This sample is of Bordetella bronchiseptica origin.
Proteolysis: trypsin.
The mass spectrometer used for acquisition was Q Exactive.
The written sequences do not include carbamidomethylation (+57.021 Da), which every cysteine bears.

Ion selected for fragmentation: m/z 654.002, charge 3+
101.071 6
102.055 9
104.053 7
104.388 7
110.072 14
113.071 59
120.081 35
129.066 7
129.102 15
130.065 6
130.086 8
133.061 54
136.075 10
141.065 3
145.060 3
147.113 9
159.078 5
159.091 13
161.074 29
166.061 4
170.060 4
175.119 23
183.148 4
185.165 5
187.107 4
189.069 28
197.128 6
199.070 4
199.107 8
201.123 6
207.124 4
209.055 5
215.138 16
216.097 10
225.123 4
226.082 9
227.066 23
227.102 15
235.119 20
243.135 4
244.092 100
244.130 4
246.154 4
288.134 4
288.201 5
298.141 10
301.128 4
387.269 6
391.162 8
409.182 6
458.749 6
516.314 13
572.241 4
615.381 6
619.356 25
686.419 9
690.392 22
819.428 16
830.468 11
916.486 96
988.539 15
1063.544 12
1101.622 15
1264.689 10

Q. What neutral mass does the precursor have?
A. From (m/z − 1.00728) × 3 we get 1958.984 Da.

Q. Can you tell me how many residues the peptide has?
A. Residue count: 19.

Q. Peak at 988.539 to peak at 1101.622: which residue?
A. The residue matching the gap of 113.083 is leucine or isoleucine (L/I), residue mass 113.084.

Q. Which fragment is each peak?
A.
102.055 → E immonium
104.053 → M immonium
110.072 → H immonium
136.075 → Y immonium
161.074 → a2
175.119 → y1
189.069 → b2
216.097 → int ASG
288.134 → b3
288.201 → y2
387.269 → y3
409.182 → int SSPH
516.314 → y4
686.419 → y6
830.468 → y8
988.539 → y10
1101.622 → y11
1264.689 → y12

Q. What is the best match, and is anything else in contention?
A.
1. GMVSSPHYLASGSGLEVLR	99%

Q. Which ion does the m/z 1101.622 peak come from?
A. m/z 1101.622, ion y11, the last 11 residues (LASGSGLEVLR), charge 1+.

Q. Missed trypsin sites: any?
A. None were missed.

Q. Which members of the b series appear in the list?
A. b2 and b3.